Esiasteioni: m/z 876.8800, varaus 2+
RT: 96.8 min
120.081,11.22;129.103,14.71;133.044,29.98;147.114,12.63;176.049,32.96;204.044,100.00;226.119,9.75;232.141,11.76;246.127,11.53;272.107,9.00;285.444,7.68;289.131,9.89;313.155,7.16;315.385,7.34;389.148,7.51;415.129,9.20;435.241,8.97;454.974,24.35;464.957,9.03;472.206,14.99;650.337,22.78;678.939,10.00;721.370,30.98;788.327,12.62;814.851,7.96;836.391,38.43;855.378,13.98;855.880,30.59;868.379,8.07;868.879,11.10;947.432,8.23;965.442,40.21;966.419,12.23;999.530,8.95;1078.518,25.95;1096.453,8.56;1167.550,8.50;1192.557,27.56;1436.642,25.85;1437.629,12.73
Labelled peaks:
ion	m/z
y1	147.11
y3	435.24
y5	650.34
y6	721.37
y7	836.39
y8	965.44
y9	1078.52
y10	1192.56
y12	1436.64
b1	204.04
b6	788.33
y1-H2O	129.10
y8-H2O	947.43
a1	176.05
a2	289.13
prec-NH3++	868.38
internal LDEN	472.21
imm. C(cam)	133.04
prec-NH3++ isotope	868.88
Ranking:
1) [Carbamyl]-C[Carbamidomethyl]LDENLEDASQC[Carbamidomethyl]KK [99%]
Modifications: carbamylation on the N-terminus, carbamidomethylation on C1 and carbamidomethylation on C12 | Elemental formula: C68H113N21O29S2 | Theoretical neutral mass: 1751.7454 Da | Precursor mass error: -0.0 ppm | Intensity explained: 67% | Cleavages seen: 10 of 13 | Measured neutral mass: 1751.745 Da

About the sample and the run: Sample from Homo sapiens. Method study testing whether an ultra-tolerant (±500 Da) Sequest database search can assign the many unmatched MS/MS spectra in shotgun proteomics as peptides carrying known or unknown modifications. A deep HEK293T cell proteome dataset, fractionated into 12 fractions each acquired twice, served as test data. Sample conditions: strain: HEK293T; material: cells; method: Q Exactive, data-dependent MS/MS. The protease used was trypsin. MS2 fragmentation method: HCD.